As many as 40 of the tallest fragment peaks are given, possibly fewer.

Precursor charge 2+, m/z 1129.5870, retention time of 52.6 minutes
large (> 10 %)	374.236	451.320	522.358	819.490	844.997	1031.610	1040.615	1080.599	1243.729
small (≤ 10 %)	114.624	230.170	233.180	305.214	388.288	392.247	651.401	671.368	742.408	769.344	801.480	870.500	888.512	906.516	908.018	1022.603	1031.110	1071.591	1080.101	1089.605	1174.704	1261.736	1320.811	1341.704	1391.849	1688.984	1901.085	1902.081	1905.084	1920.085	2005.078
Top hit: (tmtpro)-S(ph)PAEAK(tmtpro)S(ph)PAEAK(tmtpro)
Assignment confidence: 99%
Chemical formula: C74[13C]21H161N17[15N]6O34P2
Intensity explained: 38%
Bond coverage: 5 of 11
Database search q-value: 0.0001
Source protein: Neurofilament heavy polypeptide (Nefh, P19246)
Neutral mass: 2257.159 Da
Residues whose order the peaks leave open: S1-E4, A5-S7, P8-A9
Peak annotations: 305.214: intact tag | 451.320: y1 | 522.358: y2 | 651.401: y3 | 671.368: b4-H3PO4 | 742.408: b5-H3PO4 | 769.344: b4 | 801.480: y5-H2O | 819.490: y5 | 844.997: y11-H3PO4(2+) | 888.512: y6-H3PO4 | 1080.599: prec-H3PO4(2+) | 1174.704: b6-H3PO4 | 1320.811: y7-H3PO4 | 1341.704: b7-H3PO4 | 1391.849: y8-H3PO4 | 1688.984: y11-H3PO4

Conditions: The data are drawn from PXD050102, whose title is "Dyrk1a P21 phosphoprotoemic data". This sample is of Mus musculus origin. enzyme=trypsin. Fragmentation was carried out by HCD, with Orbitrap Fusion as the instrument.